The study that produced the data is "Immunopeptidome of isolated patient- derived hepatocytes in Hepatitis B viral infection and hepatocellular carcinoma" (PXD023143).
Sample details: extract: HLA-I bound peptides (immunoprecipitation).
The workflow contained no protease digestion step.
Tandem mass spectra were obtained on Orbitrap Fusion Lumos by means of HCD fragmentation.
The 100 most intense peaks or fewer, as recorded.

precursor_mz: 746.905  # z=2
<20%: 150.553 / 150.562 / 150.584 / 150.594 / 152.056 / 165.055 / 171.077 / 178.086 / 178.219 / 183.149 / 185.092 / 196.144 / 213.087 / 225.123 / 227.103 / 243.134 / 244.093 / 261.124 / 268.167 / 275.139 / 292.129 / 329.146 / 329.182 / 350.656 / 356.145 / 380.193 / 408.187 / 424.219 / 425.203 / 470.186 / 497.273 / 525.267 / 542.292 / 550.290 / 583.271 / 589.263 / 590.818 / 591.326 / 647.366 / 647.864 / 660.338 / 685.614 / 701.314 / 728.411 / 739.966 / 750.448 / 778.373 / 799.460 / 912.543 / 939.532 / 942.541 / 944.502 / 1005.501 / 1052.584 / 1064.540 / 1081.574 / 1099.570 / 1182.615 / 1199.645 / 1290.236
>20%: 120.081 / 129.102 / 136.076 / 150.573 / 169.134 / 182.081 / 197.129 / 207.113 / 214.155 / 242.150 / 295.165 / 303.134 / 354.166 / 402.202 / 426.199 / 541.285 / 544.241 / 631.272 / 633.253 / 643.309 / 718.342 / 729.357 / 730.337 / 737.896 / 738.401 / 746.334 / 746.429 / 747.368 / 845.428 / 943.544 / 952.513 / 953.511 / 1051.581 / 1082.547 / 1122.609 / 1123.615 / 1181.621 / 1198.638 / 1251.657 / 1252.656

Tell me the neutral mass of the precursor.
In daltons, 1491.795, from (m/z − 1.00728) × 2.

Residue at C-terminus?
Y = tyrosine.

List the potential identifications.
QLEAVSDRVTVLY, probability 99%

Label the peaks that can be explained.
y11 1251.657
y8 952.513
imm(Y) 136.076
y10 1122.609
b11-NH3 1181.621
parent-H2O(2+) 737.896
y11 iso1 1252.656
parent-H2O(2+) iso1 738.401
y9 1051.581
y2 295.165
b3-NH3 354.166
a2 214.155
y1 182.081
b2 242.150
y10 iso1 1123.615
b10-H2O(2+) 541.285
y8 iso1 953.511
b11 1198.638
b10-NH3 1082.547
b2-NH3 225.123
b10 1099.570
b4-NH3 425.203
b11 iso1 1199.645
b11-NH3 iso1 1182.615
b12-NH3(2+) 647.864
y9 iso1 1052.584
b11-H2O(2+) 590.818
b12-H2O(2+) 647.366
b10(2+) 550.290
b10-H2O 1081.574
y6 750.448
b4-H2O 424.219

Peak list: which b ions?
b2, b10 and b11.